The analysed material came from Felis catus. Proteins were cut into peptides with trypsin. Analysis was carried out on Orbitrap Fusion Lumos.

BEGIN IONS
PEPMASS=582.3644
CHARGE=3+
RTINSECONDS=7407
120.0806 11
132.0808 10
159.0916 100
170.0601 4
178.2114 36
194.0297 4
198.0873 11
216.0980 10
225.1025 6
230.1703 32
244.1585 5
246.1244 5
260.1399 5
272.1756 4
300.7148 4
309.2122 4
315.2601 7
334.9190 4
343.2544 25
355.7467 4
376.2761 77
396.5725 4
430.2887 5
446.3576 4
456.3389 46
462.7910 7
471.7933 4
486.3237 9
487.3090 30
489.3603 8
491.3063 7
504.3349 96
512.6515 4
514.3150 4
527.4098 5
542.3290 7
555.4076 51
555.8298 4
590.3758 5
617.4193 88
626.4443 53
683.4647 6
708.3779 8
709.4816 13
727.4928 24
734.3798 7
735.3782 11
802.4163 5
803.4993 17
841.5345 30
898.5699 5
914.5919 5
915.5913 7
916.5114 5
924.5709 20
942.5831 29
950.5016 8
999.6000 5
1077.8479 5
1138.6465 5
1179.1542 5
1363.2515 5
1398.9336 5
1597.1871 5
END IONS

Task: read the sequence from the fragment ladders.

The 3+ precursor ion, m/z 582.3644, has neutral mass 1744.071 Da.

We read the y series from the C-terminus, starting from water plus a proton (19.018):
y1 376.2761: +357.2583 = K(+229.16)
y2 504.3349: +128.0588 = Q
y3 617.4193: +113.0844 = L/I
y4 803.4993: +186.0800 = W
Remainder from the last y ion to MH+: 941.58 = an unresolved gap

The b ions, taken from the N-terminus, build up from a proton (1.007):
b1 343.2544: +342.2471 = L/I with the terminal +229.16
b2 456.3389: +113.0845 = L/I
b3 555.4076: +99.0687 = V
b4 626.4443: +71.0367 = A
b5 727.4928: +101.0485 = T
b6 841.5345: +114.0417 = N
b7 942.5831: +101.0486 = T

Sequence matched: (tmt)-LIVATNTWLQK(tmt) (theoretical mass 1744.065 Da). Note that the steps do not separate L from I.

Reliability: 99%
Fragment assignments: 376.2761 y1; 504.3349 y2; 617.4193 y3; 309.2122 y3^2; 803.4993 y4; 343.2544 b1; 456.3389 b2; 555.4076 b3; 626.4443 b4; 727.4928 b5; 841.5345 b6; 942.5831 b7; 486.3237 y2-H2O; 487.3090 y2-NH3; 244.1585 y2-NH3^2; 709.4816 b5-H2O; 924.5709 b7-H2O; 315.2601 a1; 527.4098 a3; 914.5919 a7; 198.0873 int TN-H2O; 216.0980 int TN; 159.0916 imm(W); 230.1703 intact tag